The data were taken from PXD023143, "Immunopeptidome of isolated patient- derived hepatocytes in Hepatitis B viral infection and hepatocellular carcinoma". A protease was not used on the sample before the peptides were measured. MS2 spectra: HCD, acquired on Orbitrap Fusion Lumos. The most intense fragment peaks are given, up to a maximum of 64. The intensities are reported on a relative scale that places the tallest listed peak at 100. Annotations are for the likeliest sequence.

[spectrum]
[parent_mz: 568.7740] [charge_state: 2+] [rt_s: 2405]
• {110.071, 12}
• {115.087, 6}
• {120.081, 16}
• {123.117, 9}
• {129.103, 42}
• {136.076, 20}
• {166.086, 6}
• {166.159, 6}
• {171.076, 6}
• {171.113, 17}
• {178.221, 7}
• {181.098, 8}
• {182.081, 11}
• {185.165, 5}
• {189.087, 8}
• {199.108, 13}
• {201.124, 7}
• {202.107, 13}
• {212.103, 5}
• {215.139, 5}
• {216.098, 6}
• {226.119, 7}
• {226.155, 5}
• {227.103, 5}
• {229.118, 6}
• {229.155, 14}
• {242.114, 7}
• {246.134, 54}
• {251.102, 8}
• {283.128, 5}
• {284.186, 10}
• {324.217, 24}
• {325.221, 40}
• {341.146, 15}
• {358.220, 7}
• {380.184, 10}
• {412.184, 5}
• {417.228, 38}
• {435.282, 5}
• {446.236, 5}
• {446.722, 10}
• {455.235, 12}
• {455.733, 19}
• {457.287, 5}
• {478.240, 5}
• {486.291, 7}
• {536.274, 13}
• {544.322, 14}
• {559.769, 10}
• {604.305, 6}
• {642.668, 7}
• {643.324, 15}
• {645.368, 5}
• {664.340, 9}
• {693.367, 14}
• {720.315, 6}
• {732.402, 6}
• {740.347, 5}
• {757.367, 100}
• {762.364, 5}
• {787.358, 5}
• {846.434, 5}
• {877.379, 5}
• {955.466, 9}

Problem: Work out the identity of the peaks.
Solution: y1+ +Y (182.08), y2+ +T (283.13), y3+ +P (380.18), y6+ +PEN (720.32), b3+ +RLM[+15.9949] (417.23), b5+ +PE (643.32), b6+ +N (757.37), b8+ +PT (955.47), b8++ (478.24), b6-CH4SO+ (693.37), b6-NH3+ (740.35), prec-H2O++ (559.77), int. PEN (341.15), Y immonium (136.08)

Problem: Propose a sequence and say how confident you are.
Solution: RLM[+15.9949]PENPTY
Conf.: 0.99
Close rivals: none